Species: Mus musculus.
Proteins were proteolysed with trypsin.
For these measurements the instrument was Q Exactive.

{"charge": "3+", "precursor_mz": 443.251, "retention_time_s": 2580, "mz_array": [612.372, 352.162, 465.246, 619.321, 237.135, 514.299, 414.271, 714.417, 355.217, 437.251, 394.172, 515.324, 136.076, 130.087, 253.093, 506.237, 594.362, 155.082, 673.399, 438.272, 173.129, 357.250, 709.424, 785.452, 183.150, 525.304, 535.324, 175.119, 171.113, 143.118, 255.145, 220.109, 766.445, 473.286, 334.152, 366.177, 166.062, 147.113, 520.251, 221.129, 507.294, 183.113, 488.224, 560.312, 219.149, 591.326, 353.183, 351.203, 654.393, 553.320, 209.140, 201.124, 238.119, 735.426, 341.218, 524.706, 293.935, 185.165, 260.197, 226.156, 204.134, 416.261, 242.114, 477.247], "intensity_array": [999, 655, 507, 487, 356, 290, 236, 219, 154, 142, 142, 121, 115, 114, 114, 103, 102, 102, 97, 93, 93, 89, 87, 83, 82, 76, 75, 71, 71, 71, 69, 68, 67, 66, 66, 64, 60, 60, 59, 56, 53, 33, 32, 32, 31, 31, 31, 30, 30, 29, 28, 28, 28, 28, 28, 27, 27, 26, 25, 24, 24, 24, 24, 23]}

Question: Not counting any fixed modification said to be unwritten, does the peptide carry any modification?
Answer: None.

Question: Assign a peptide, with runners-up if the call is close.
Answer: VHDIPGPPTGPIK
Confidence in the match: high

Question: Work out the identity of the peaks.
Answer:
mz,ion
130.087,y1-NH3
147.113,y1
155.082,int. PG
209.140,a2
237.135,b2
253.093,int. HD
260.197,y2
334.152,b3-H2O
352.162,b3
353.183,int. GPPT
355.217,y7^2
357.250,y3
366.177,int. HDI
414.271,y4
437.251,prec-H2O^3
465.246,b4
477.247,b10-H2O^2
515.324,y5
591.326,b12^2
594.362,y6-H2O
612.372,y6
619.321,b6
709.424,y7
766.445,y8

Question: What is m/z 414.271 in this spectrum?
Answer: For m/z 414.271, the assignment is y4: the last 4 residues (GPIK), charge 1+.

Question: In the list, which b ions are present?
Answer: b2, b3, b4, b6 and b12.

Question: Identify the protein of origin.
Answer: Titin (Ttn, A2ASS6), residues 22944 to 22956.